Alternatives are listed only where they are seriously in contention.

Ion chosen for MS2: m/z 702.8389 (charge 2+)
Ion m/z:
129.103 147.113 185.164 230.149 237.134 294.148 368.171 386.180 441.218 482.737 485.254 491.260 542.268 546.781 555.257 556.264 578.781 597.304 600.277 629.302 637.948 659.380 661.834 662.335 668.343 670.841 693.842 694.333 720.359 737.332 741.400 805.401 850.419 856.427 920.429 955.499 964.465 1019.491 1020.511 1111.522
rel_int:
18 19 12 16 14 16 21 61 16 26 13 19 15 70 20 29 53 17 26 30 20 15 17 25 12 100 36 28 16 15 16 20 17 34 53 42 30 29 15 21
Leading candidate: FTHVDHINFM[+15.9949]K
Confidence: very high
Close rivals: n/a
Modified residues: oxidation on M10; Formula: C64H93N17O17S; Protein: FAST kinase domain-containing protein 5, mitochondrial (FASTKD5, Q7L8L6); Location: 365-375; Taxon: Homo sapiens; Stretches of unproven order: none
Fragment ions: 147.113 (y(1) +K); 294.148 (y(2) +M[+15.9949]); 441.218 (y(3) +F); 555.257 (y(4) +N); 668.343 (y(5) +I); 805.401 (y(6) +H); 920.429 (y(7) +D); 1019.491 (y(8) +V); 578.781 (y(9)^2+ +H); 629.302 (y(10)^2+ +T); 386.180 (b(3) +FTH); 485.254 (b(4) +V); 600.277 (b(5) +D); 737.332 (b(6) +H); 850.419 (b(7) +I); 964.465 (b(8) +N); 482.737 (b(8)^2+); 1111.522 (b(9) +F); 556.264 (b(9)^2+); 129.103 (y(1)-H2O); 230.149 (y(2)-CH4SO); 491.260 (y(4)-CH4SO); 741.400 (y(6)-CH4SO); 856.427 (y(7)-CH4SO); 955.499 (y(8)-CH4SO); 546.781 (y(9)-CH4SO^2+); 597.304 (y(10)-CH4SO^2+); 368.171 (b(3)-H2O); 670.841 (parent-CH4SO^2+); 693.842 (parent-H2O^2+); 694.333 (parent-NH3^2+); 237.134 (int. HV)

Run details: The biological material was derived from Homo sapiens. Experimental condition: run type: fraction series; strain: HEK293; material: cells; fraction: 15. Peptides were generated by digestion with trypsin. Fragmentation method: HCD.